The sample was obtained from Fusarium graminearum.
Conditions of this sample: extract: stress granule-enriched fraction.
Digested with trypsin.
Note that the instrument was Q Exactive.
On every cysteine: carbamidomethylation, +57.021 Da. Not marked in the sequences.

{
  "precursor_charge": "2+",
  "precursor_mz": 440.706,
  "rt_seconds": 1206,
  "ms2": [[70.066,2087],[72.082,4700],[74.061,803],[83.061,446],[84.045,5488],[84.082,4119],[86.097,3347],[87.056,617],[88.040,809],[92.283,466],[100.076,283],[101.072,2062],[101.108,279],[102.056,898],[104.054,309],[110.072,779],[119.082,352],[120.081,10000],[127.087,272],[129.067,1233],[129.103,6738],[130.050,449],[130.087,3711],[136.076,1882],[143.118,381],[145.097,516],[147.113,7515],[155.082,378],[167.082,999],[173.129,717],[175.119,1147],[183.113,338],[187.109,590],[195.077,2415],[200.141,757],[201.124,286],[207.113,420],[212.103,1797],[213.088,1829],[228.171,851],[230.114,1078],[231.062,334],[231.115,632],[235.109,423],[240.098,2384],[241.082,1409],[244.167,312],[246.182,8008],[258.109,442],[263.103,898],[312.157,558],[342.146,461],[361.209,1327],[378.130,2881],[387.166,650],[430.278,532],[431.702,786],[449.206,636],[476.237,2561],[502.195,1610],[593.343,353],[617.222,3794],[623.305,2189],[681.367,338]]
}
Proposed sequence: QEFDDVK (very strong, 99%)
Formula: C38H57N9O15; Calculated monoisotopic mass: 879.3974 Da; Intensity explained: 73%; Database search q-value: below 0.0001; Species: Gibberella zeae; Measured neutral mass: 879.397 Da; Residues whose order the peaks leave open: Q1-E2
What each peak is: y1 +K = 147.113 | y2 +V = 246.182 | y3 +D = 361.209 | y4 +D = 476.237 | y5 +F = 623.305 | y5^2 = 312.157 | b2 +QE = 258.109 | y1-18 = 129.103 | y1-17 = 130.087 | y2-18 = 228.171 | b2-18 = 240.098 | b2-17 = 241.082 | b3-18 = 387.166 | b4-18 = 502.195 | b5-18 = 617.222 | a1 = 101.072 | a2 = 230.114 | precursor-18^2 = 431.702 | int DD = 231.062 | int FD-28 = 235.109 | int FD = 263.103 | int FDD = 378.130 | imm(V) = 72.082 | imm(E-18) = 84.045 | imm(K-17) = 84.082 | imm(D) = 88.040 | imm(K) = 101.108 | imm(E) = 102.056 | imm(F) = 120.081